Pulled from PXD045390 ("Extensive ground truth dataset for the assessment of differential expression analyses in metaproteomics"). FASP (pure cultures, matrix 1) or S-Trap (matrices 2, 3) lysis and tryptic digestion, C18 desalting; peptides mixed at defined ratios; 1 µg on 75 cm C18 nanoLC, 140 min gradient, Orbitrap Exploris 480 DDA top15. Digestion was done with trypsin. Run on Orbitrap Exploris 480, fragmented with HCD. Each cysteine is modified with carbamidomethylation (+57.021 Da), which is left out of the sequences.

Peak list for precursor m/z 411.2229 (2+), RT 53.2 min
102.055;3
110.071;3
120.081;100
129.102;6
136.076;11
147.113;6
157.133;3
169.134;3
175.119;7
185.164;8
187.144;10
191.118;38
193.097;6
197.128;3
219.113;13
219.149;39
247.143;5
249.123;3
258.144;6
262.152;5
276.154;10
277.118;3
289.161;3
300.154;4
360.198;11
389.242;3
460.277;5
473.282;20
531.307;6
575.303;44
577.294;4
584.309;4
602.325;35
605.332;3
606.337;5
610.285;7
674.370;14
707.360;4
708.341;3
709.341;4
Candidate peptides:
  FVDAIEK (firm, 98%)
Molecular formula: C38H60N8O12; Monoisotopic mass: 820.4331 Da; Matched intensity: 52%; Residues the ladder does not order: none
Peak labels:
| m/z | ion |
|---|---|
| 102.055 | immonium E |
| 120.081 | immonium F |
| 129.102 | y1-H2O |
| 147.113 | y1 |
| 219.149 | a2 |
| 247.143 | b2 |
| 258.144 | y2-H2O |
| 276.154 | y2 |
| 300.154 | int(DAI) |
| 389.242 | y3 |
| 460.277 | y4 |
| 575.303 | y5 |
| 674.370 | y6 |